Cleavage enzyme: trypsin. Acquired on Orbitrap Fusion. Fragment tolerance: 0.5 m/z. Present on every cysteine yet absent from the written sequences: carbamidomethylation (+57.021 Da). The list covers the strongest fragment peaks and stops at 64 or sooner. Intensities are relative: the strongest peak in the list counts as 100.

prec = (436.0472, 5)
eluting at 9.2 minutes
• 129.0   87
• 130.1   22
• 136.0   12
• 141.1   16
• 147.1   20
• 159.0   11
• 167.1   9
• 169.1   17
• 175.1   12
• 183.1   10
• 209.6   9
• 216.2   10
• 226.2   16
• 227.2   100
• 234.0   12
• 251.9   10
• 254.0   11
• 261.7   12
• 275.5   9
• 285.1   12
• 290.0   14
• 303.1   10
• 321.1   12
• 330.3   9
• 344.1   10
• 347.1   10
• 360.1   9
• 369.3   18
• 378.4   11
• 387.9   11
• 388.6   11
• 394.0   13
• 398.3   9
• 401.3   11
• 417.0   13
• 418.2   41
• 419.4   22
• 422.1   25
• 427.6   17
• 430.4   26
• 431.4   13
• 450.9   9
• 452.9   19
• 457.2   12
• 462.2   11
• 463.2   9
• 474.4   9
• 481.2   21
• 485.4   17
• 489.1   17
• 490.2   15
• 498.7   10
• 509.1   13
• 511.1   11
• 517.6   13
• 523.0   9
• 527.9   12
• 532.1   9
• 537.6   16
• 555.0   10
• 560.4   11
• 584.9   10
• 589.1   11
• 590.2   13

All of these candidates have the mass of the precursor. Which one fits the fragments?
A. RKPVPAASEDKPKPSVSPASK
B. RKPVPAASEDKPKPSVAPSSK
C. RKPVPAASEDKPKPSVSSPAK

B fits best. The number of matched b and y ions is 10 for A, 13 for B and 9 for C.

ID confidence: 99%
Peak identities:
129.0 a1 or y1-H2O
147.1 y1
234.0 y2
285.1 b2
321.1 y3
418.2 y4
481.2 b4
489.1 y5
590.2 b11(2+)